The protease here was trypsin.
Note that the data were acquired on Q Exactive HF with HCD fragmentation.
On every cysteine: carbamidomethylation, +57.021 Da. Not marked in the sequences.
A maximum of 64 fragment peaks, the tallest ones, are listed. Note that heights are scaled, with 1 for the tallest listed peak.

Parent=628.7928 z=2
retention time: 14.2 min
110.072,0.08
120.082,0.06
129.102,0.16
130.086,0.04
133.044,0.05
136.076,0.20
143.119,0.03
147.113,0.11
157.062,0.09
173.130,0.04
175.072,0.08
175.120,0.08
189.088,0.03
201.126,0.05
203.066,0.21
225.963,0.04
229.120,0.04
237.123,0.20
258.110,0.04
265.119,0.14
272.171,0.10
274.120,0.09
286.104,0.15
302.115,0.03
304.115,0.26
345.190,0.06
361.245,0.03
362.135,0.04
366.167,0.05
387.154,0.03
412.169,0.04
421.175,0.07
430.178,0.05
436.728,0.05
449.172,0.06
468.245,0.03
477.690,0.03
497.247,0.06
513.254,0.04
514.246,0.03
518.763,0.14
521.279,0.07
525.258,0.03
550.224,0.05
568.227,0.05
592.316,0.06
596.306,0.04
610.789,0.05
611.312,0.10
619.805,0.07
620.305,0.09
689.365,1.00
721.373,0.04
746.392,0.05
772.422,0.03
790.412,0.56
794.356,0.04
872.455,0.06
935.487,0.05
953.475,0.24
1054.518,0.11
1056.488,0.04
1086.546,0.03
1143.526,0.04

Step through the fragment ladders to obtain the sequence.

A precursor at m/z 628.7928 with charge 2+ means a neutral mass of 1255.571 Da.

Take water plus a proton (19.018) as the start and read the y series from the C-terminus:
y1 147.113: +128.095 = K
y3 361.245: +214.132 = a gap that may be L/I + T (this step gives no order)
y4 521.279: +160.034 = C(+57.02)
y5 592.316: +71.037 = A
y6 689.365: +97.049 = P
y7 790.412: +101.047 = T
y8 953.475: +163.063 = Y
y9 1054.518: +101.043 = T
Remaining mass between the last y ion and MH+: 202.06 = a gap that may be A + M, or D + S (this step gives no order)

We read the b series from the N-terminus, starting from a proton (1.007):
b2 203.066: +202.059 = a gap that may be A + M, or D + S (this step gives no order)
b3 304.115: +101.049 = T
b5 568.227: +264.112 = a gap that may be T + Y (this step gives no order)

From these steps alone: {202.059}TYTPAC{214.132}K.

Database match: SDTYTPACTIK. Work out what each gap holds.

SD accounts for the 202.059 gap (calc. 202.059).
TI accounts for the 214.132 gap (calc. 214.132).
Total: 1255.575 Da calculated, 1255.571 Da from the precursor.

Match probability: 0.99
What each peak is: y6+ at 689.365; y7+ at 790.412; b3+ at 304.115; y8+ at 953.475; b2+ at 203.066; internal TY-CO at 237.123; immonium Y at 136.076; y1-H2O+ at 129.102; b3-H2O+ at 286.104; internal TY at 265.119; y9-H2O++ at 518.763; y9+ at 1054.518; y1+ at 147.113; a2+ at 175.072; y4+ at 521.279; y6++ at 345.190; y5+ at 592.316; b4-H2O+ at 449.172; immonium C(cam) at 133.044; b5+ at 568.227; internal TYT at 366.167; internal TPAC at 430.178; y1-NH3+ at 130.086; y3+ at 361.245